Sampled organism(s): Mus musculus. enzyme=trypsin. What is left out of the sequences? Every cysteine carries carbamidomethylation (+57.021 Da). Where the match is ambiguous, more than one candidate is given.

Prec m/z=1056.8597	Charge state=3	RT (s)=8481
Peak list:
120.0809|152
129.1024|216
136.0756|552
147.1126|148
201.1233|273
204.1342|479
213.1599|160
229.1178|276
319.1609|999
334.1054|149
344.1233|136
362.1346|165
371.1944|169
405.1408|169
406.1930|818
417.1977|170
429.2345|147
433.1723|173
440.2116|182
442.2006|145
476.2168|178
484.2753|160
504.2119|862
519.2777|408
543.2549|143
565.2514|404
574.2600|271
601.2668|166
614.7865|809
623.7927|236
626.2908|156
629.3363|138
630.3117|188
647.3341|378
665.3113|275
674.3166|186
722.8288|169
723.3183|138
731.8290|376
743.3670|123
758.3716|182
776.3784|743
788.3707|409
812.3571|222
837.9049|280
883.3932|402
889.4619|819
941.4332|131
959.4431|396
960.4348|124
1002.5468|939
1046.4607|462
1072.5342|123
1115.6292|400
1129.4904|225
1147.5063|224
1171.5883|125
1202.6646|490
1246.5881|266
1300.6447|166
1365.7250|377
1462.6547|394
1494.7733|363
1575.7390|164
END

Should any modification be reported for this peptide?
Yes. Mods: oxidation on M4 and deamidation on N27.

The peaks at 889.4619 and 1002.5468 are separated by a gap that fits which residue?
Spacing 113.0849 -> leucine or isoleucine (L/I), residue mass 113.0841.

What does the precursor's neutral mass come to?
Using (m/z − 1.00728) × 3, the mass is 3167.557 Da.

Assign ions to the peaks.
a2 at 129.1024; imm(Y) at 136.0756; y1 at 147.1126; TV internal at 201.1233; y2 at 204.1342; LV internal at 213.1599; DL internal at 229.1178; y3 at 319.1609; GEM(ox) internal at 334.1054; IEQ internal at 371.1944; GEM(ox)A internal at 405.1408; y4 at 406.1930; TVTD internal at 417.1977; VTDL internal at 429.2345; b4 at 433.1723; b5-CH4SO at 440.2116; a5 at 476.2168; IIEQ internal at 484.2753; b5 at 504.2119; y5 at 519.2777; PPNAY internal at 543.2549; b6 at 601.2668; y6-NH3 at 630.3117; y6 at 647.3341; y7-H2O at 758.3716; y7 at 776.3784; b8 at 812.3571; b9 at 883.3932; y8 at 889.4619; y9 at 1002.5468; b10 at 1046.4607; y10 at 1115.6292; b11-H2O at 1129.4904; b11 at 1147.5063; y11 at 1202.6646; b12 at 1246.5881; y12 at 1365.7250; b14 at 1462.6547; y13 at 1494.7733; b15 at 1575.7390

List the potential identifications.
1) VGEM(ox)APPNAYTVTDLVEYSIIIEQLSN(deam)GK - 99%

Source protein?
Dolichyl-diphosphooligosaccharide--protein glycosyltransferase 48 kDa subunit (Ddost, O54734), residues 301 to 329.

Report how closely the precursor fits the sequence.
theoretical_mz=1056.8601; error=-0.4 ppm.